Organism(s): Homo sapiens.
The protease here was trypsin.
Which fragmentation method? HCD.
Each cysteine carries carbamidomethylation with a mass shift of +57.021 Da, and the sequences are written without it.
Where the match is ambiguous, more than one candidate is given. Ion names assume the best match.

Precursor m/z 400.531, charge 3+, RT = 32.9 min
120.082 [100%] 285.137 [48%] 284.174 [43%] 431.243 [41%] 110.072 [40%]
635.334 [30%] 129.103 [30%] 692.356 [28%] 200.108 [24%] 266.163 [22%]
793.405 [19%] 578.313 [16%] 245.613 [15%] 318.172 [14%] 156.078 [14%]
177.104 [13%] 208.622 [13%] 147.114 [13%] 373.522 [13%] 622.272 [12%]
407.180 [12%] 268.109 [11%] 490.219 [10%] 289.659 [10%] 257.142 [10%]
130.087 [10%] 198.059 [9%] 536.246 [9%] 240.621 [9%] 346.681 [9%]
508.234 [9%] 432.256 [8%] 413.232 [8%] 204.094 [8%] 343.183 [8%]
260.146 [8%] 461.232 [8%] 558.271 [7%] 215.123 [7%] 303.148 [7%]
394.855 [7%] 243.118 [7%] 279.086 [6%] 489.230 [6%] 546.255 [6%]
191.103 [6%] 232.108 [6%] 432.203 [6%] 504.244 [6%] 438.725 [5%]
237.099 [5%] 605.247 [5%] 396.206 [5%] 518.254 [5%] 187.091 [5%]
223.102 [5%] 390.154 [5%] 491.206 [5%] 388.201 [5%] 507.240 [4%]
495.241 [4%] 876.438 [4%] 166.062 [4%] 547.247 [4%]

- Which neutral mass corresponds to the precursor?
  Neutral mass = 3 × (m/z − 1.00728) = 1198.571 Da.

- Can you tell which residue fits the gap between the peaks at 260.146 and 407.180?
  A difference of 147.034 is observed; it matches methionine (M) with oxidation, residue mass 147.035.

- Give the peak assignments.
  110.07 (Imm-H), 120.08 (Imm-F), 129.10 (y1-H2O+), 130.09 (y1-NH3+), 147.11 (y1+), 204.09 (b3++), 243.12 (b2-NH3+), 245.61 (b4-H2O++), 257.14 (int FH-CO), 260.15 (b2+), 266.16 (y2-H2O+), 279.09 (int MM[Oxidation]), 284.17 (y2+), 285.14 (int FH), 289.66 (y4++), 318.17 (y5++), 343.18 (b3-CH4SO+), 346.68 (y6++), 388.20 (y7-H2O++), 390.15 (b3-NH3+), 394.86 (parent-NH3+++), 407.18 (b3+), 413.23 (y3-H2O+), 431.24 (y3+), 432.20 (int FFH), 489.23 (int GFFH), 490.22 (b4-H2O+), 491.21 (b4-NH3+), 504.24 (y9-CH4SO++), 508.23 (b4+), 536.25 (y9++), 558.27 (b6-CH4SO+), 578.31 (y4+), 605.25 (b6-NH3+), 622.27 (b6+), 635.33 (y5+), 692.36 (y6+), 793.41 (y7+), 876.44 (y8-CH4SO+)

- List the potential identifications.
  KMM[Oxidation]TGGFFHK [98%]

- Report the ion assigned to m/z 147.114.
  Identity of m/z 147.114: y1+ - the last residue (K), charge 1+.

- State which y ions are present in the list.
  y1, y2, y3, y4, y5, y6, y7 and y9.

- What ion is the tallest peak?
  The signal at m/z 120.082 is annotated Imm-F: the immonium ion of phenylalanine.

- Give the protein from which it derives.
  4-aminobutyrate aminotransferase, mitochondrial (ABAT, P80404), residues 358 to 367.